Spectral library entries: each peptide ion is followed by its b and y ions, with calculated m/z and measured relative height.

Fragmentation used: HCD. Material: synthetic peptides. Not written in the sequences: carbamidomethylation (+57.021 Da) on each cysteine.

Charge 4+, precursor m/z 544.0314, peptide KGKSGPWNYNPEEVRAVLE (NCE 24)
* (148.060 83) y1
* (186.124 1) b2
* (261.145 34) y2
* (314.219 1) b3
* (343.713 1) y6++
* (360.213 1) y3
* (378.189 5) b10+++
* (410.540 1) b11+++
* (428.227 4) b8++
* (453.554 3) b12+++
* (496.569 1) b13+++
* (509.759 13) b9++
* (521.282 20) y9++
* (555.325 2) b6
* (566.780 85) b10++
* (581.625 5) b15+++
* (587.351 5) y5
* (605.304 28) b16+++
* (615.307 7) b11++
* (638.327 100) b17+++
* (676.022 68) b18+++
* (679.828 7) b12++
* (682.341 2) y18+++
* (686.420 10) y6
* (741.404 1) b7
* (744.349 6) b13++
* (815.462 32) y7
* (855.447 2) b8
* (907.453 4) b16++
* (944.505 1) y8
* (956.987 8) b17++
* (1018.510 1) b9
* (1041.557 2) y9
* (1132.553 2) b10

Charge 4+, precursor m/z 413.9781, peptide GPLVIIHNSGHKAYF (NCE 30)
* (155.081 52) b2
* (166.086 100) y1
* (268.166 11) b3
* (329.150 23) y2
* (367.234 14) b4
* (429.560 6) y11+++
* (528.282 10) y4
* (530.752 57) y9++
* (587.294 26) y10++
* (643.836 34) y11++
* (665.341 6) y5
* (693.370 11) y12++
* (722.362 8) y6
* (809.394 7) y7
* (923.437 20) y8
* (1060.496 10) y9

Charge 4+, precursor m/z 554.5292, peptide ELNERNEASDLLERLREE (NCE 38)
* (148.060 7) y1
* (217.106 1) y3++
* (243.134 5) b2
* (277.103 1) y2
* (351.698 14) y5++
* (357.177 1) b3
* (416.220 4) y6++
* (433.204 4) y3
* (472.762 12) y7++
* (529.304 100) y8++
* (546.288 8) y4
* (577.299 27) y14+++
* (586.817 28) y9++
* (620.313 26) y15+++
* (630.333 95) y10++
* (642.321 1) b5
* (658.328 79) y16+++
* (665.852 48) y11++
* (690.019 1) b17+++
* (696.022 11) y17+++
* (702.389 1) y5
* (730.373 8) y12++
* (756.363 1) b6
* (787.394 9) y13++
* (831.432 1) y6

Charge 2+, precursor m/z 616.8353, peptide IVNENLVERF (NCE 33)
* (166.086 15) y1
* (213.160 21) b2
* (322.187 7) y2
* (327.203 7) b3
* (451.230 15) y3
* (456.245 2) b4
* (550.298 24) y4
* (570.288 3) b5
* (663.382 15) y5
* (777.425 36) y6
* (906.468 23) y7
* (1020.511 100) y8
* (1119.579 17) y9

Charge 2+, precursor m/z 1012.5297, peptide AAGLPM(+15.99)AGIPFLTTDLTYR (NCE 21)
* (175.119 3) y1
* (200.103 5) b3
* (313.187 12) b4
* (338.182 2) y2
* (410.240 1) b5
* (439.230 2) y3
* (552.314 3) y4
* (557.275 4) b6
* (628.312 9) b7
* (667.341 2) y5
* (685.334 6) b8
* (768.389 3) y6
* (798.418 52) b9
* (856.440 100) y15++
* (869.436 6) y7
* (912.982 4) y16++
* (941.493 4) y17++
* (982.520 4) y8
* (1042.539 2) b11
* (1155.623 2) b12
* (1226.642 63) y10
* (1256.671 1) b13
* (1339.726 3) y11
* (1357.718 1) b14
* (1396.747 7) y12
* (1467.784 4) y13
* (1711.872 8) y15

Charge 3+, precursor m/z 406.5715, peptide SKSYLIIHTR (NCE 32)
* (175.119 27) y1
* (207.116 24) y3++
* (216.134 20) b2
* (263.658 11) y4++
* (276.167 34) y2
* (290.160 1) b5++
* (303.166 4) b3
* (320.200 8) y5++
* (376.742 13) y6++
* (413.226 89) y3
* (458.274 4) y7++
* (466.230 6) b4
* (501.790 6) y8++
* (526.310 100) y4
* (565.838 1) y9++
* (579.314 12) b5
* (639.394 61) y5
* (692.398 4) b6
* (752.478 40) y6
* (805.482 1) b7
* (915.541 2) y7
* (1002.573 1) y8

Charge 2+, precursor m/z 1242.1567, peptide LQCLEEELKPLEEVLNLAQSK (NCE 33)
* (234.145 15) y2
* (242.150 29) b2
* (362.203 12) y3
* (402.181 34) b3
* (433.241 45) y4
* (515.265 11) b4
* (546.325 19) y5
* (644.307 14) b5
* (660.367 22) y6
* (773.452 16) y7
* (902.392 29) b7
* (1001.563 8) y9
* (1015.477 20) b8
* (1121.585 9) y19++
* (1130.605 11) y10
* (1340.742 100) y12
* (1468.837 24) y13
* (1840.006 8) y16

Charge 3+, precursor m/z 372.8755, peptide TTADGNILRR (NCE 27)
* (175.119 14) y1
* (203.103 8) b2
* (364.730 56) y6++
* (422.243 26) y7++
* (444.304 1) y3
* (457.762 100) y8++
* (508.286 37) y9++

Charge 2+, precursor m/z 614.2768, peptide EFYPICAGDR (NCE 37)
* (175.119 22) y1
* (277.118 24) b2
* (289.621 1) y5++
* (290.146 1) y2
* (346.163 1) y6++
* (347.167 5) y3
* (394.690 16) y7++
* (418.204 13) y4
* (440.182 1) b3
* (476.221 2) y8++
* (578.235 50) y5
* (691.319 25) y6
* (788.372 100) y7
* (951.435 14) y8
* (1098.504 1) y9

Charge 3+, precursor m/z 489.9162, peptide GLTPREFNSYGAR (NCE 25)
* (171.113 16) b2
* (175.119 2) y1
* (233.624 2) y4++
* (246.156 1) y2
* (272.160 10) b3
* (277.140 2) y5++
* (303.178 19) y3
* (334.162 1) y6++
* (407.696 2) y7++
* (458.238 1) b8++
* (466.241 14) y4
* (550.268 2) y9++
* (553.273 15) y5
* (598.794 100) y10++
* (649.318 89) y11++
* (667.316 5) y6
* (801.425 2) b7
* (814.384 1) y7
* (915.468 1) b8
* (1002.500 1) b9

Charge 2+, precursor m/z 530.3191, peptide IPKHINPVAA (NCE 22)
* (161.092 9) y2
* (211.144 1) b2
* (260.160 1) y3
* (339.239 1) b3
* (352.216 1) b6++
* (357.213 10) y4
* (400.742 8) b7++
* (425.251 1) y8++
* (450.277 100) b8++
* (471.256 4) y5
* (473.777 18) y9++
* (476.298 1) b4
* (485.795 85) b9++
* (584.340 1) y6
* (589.382 5) b5
* (703.425 11) b6
* (721.399 1) y7
* (800.478 1) b7
* (849.494 2) y8
* (899.546 9) b8
* (946.547 3) y9
* (970.583 1) b9

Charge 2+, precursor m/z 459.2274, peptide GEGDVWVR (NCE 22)
* (175.119 7) y1
* (187.071 41) b2
* (244.093 5) b3
* (274.187 8) y2
* (280.171 1) y4++
* (359.120 7) b4
* (366.195 1) y6++
* (430.717 2) y7++
* (458.188 8) b5
* (460.267 33) y3
* (559.335 19) y4
* (644.267 2) b6
* (674.362 8) y5
* (731.383 100) y6
* (743.336 2) b7